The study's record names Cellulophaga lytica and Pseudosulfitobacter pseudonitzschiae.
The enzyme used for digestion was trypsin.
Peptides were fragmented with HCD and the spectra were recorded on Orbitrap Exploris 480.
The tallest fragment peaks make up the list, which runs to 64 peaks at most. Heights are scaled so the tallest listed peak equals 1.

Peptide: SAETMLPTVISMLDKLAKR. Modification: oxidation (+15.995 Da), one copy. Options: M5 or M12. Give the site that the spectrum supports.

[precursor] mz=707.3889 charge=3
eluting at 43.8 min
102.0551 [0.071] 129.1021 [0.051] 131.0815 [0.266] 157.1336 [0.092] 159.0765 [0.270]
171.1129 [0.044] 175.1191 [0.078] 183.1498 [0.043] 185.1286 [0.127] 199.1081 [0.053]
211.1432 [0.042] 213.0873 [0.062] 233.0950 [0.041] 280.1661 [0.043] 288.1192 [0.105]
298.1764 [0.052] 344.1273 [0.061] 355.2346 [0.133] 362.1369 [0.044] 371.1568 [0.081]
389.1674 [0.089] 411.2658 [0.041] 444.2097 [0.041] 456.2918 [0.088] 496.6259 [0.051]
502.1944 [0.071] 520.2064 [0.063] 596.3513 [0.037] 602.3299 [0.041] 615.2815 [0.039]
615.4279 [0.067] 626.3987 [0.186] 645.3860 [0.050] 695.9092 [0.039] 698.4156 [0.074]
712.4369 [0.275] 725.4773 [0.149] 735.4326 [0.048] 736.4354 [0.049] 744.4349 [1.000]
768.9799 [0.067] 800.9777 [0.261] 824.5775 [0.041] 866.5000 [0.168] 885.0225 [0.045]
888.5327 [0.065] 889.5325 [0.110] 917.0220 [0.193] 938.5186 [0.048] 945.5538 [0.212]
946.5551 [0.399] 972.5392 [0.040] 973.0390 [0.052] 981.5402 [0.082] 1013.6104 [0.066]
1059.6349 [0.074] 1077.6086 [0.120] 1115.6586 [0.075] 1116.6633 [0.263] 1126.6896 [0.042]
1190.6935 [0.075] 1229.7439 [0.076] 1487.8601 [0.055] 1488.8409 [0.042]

On the basis of y13²⁺ at 744.4349, y14²⁺ at 800.9777 and y9 at 1077.6086, the site that fits is M12, not M5. The site is M12, that is, SAETMLPTVISM[Oxidation]LDKLAKR.

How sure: confident
Peaks accounted for:
mz,ion
102.06,immonium E
131.08,a2
157.13,LA-CO internal
159.08,b2
171.11,PT-CO internal
175.12,y1
183.15,LP-CO internal
185.13,LA internal
199.11,PT internal
211.14,LP internal
233.10,TM internal
280.17,PTV-H2O internal
288.12,b3
298.18,PTV internal
344.13,ETM-H2O internal
362.14,ETM internal
371.16,b4-H2O
389.17,b4
502.19,b5-H2O
520.21,b5
615.28,b6-H2O
615.43,y5
645.39,y11²⁺
695.91,y12²⁺
712.44,y13-CH4SO²⁺
735.43,y13-H2O²⁺
744.43,y13²⁺
768.98,y14-CH4SO²⁺
800.98,y14²⁺
866.50,y15²⁺
885.02,y16-CH4SO²⁺
917.02,y16²⁺
972.54,y17-H2O²⁺
973.04,y17-H2O²⁺+i
981.54,y17²⁺
1013.61,y9-CH4SO
1077.61,y9
1126.69,y10-CH4SO
1190.69,y10
1487.86,y13